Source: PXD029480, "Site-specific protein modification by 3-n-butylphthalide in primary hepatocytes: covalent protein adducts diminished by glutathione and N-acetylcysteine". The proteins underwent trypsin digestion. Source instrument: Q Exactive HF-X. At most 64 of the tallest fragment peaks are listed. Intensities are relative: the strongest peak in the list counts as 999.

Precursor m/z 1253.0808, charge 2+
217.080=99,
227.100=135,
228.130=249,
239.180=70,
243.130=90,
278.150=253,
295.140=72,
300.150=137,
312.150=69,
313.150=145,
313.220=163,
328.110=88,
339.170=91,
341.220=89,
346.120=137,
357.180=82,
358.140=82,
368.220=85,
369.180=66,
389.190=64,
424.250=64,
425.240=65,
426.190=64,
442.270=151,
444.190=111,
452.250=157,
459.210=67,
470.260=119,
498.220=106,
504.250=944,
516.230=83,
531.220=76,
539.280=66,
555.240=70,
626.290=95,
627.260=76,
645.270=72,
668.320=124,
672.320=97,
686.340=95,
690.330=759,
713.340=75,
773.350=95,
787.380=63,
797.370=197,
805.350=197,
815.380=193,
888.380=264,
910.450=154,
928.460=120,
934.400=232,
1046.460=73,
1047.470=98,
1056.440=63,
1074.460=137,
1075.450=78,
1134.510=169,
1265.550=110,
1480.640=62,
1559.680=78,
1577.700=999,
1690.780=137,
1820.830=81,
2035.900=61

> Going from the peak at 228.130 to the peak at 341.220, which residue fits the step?
The spacing of 113.090 matches leucine or isoleucine (L/I), whose residue mass is 113.084.

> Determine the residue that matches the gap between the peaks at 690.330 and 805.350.
The separation is 115.020, consistent with aspartate (D) at residue mass 115.027.

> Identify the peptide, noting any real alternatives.
GLGLESEELPSQMSIEDWPEMK, probability 99%

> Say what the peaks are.
* 217.080 = ES internal
* 227.100 = PE internal
* 228.130 = b3
* 278.150 = y2
* 295.140 = PSQ-H2O internal
* 313.150 = PSQ internal
* 341.220 = b4
* 358.140 = PEM internal
* 389.190 = y3-H2O
* 444.190 = PSQM internal
* 452.250 = b5-H2O
* 459.210 = LESE internal
* 470.260 = b5
* 504.250 = y4
* 531.220 = PSQMS internal
* 539.280 = b6-H2O
* 668.320 = b7-H2O
* 672.320 = y5-H2O
* 686.340 = b7
* 690.330 = y5
* 787.380 = a8
* 797.370 = b8-H2O
* 805.350 = y6
* 815.380 = b8
* 910.450 = b9-H2O
* 928.460 = b9
* 934.400 = y7
* 1047.470 = y8
* 1074.460 = y18-NH3 2+
* 1134.510 = y9
* 1265.550 = y10
* 1480.640 = y12
* 1559.680 = y13-H2O
* 1577.700 = y13
* 1690.780 = y14
* 2035.900 = y17

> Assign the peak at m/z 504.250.
The peak at m/z 504.250 is assigned to y4, which represents the last 4 residues (PEMK), charge 1+.

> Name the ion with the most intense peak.
m/z 1577.700: y13, the last 13 residues (PSQMSIEDWPEMK), charge 1+.

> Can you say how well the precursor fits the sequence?
The expected m/z is 1253.0798, making the error +0.8 ppm.

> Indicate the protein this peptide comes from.
Alpha-methylacyl-CoA racemase (Amacr, P70473), residues 247 to 268.